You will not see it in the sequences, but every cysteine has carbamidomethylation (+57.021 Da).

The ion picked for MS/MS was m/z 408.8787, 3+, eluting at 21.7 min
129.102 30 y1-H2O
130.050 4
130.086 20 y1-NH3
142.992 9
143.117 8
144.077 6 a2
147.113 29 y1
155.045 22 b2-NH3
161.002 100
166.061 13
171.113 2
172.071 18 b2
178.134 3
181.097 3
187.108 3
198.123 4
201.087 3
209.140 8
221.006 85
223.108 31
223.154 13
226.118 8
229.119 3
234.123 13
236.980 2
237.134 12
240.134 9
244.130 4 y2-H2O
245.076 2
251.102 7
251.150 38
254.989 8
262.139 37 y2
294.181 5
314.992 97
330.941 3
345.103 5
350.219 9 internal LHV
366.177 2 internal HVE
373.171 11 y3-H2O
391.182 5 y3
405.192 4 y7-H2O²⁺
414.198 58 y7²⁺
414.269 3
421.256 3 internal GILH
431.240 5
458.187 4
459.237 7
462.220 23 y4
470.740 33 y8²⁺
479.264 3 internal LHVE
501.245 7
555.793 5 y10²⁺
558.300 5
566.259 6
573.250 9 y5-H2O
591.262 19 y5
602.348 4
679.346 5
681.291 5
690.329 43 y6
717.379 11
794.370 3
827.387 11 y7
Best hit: NGILHVEAEDK (confidence 99%)
Elemental formula: C52H85N15O19
Theoretical neutral mass: 1223.6146 Da
Error: -0.3 ppm
Explained intensity: 42%
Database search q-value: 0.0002
Residues whose order the peaks leave open: none

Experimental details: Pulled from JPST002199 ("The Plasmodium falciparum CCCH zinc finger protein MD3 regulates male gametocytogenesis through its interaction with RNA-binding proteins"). Recorded for this sample: organism: Plasmodium falciparum. The protease used was trypsin. These are HCD spectra.